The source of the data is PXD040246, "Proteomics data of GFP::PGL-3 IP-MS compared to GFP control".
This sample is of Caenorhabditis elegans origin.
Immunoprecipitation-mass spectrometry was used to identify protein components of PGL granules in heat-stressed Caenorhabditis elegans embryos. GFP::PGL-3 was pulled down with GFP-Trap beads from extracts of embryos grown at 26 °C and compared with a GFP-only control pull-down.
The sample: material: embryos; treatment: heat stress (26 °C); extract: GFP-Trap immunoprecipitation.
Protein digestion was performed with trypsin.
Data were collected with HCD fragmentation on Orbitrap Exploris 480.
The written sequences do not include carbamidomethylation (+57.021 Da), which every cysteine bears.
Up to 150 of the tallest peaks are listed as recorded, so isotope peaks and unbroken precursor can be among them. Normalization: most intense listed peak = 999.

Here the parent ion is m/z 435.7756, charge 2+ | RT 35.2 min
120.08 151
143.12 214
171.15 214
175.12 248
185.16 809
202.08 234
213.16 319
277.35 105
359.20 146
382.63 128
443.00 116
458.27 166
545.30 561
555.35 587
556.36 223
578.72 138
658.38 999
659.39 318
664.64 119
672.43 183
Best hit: LVISVPSR
Assignment confidence: 99%
Mods: none
Precursor error: +3.7 ppm
Matched intensity: 60%
Backbone bonds with an ion: 5 of 7
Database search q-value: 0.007
Order not shown by the fragments: L1-V2, P6-S7
Annotated peaks: 175.12 = y1, 185.16 = a2, 213.16 = b2, 359.20 = y3, 458.27 = y4, 545.30 = y5, 658.38 = y6, 659.39 = y6 M+1